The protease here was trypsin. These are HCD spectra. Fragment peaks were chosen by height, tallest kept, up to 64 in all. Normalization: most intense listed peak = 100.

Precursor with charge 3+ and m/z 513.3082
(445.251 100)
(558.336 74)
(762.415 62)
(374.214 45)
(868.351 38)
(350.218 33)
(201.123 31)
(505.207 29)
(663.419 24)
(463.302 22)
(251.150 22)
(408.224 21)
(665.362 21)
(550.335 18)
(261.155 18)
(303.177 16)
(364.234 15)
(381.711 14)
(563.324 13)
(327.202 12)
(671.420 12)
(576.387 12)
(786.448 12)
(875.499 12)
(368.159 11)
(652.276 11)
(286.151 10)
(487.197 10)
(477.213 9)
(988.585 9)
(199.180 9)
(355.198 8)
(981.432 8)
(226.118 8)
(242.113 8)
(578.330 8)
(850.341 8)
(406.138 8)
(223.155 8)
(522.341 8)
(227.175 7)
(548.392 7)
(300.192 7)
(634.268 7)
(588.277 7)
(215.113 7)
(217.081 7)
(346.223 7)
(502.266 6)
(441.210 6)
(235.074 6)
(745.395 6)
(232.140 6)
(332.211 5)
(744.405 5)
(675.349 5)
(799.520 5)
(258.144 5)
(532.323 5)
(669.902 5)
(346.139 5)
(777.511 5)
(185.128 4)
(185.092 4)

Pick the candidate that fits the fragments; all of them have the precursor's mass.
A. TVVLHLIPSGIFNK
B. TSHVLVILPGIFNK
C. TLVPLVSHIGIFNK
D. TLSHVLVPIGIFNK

Answer: A
b and y ions that find a matching peak: 14 for A, 3 for B, 3 for C and 3 for D.

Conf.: 99%
Peaks accounted for: {"261.155": "y2", "408.224": "y3", "578.330": "y5", "665.362": "y6", "762.415": "y7", "381.711": "y7²⁺", "875.499": "y8", "988.585": "y9", "563.324": "y10²⁺", "201.123": "b2", "300.192": "b3", "550.335": "b5", "663.419": "b6", "332.211": "b6²⁺", "744.405": "y7-H2O", "745.395": "y7-NH3", "532.323": "b5-H2O", "522.341": "a5", "242.113": "internal PSG", "258.144": "internal SGI", "350.218": "internal VLH", "355.198": "internal IPSG", "364.234": "internal LHL", "463.302": "internal VLHL", "502.266": "internal PSGIF"}
Likely interfering peptide: M[Oxidation]SGGGVFTDILAAAGR (3+), giving y2 232.140, b2 235.074, y3 303.177, y4 374.214, b5 406.138, y5 445.251, b6 505.207, y6 558.336, b7 652.276, y7 671.420, y8 786.448, b9 868.351, b10 981.432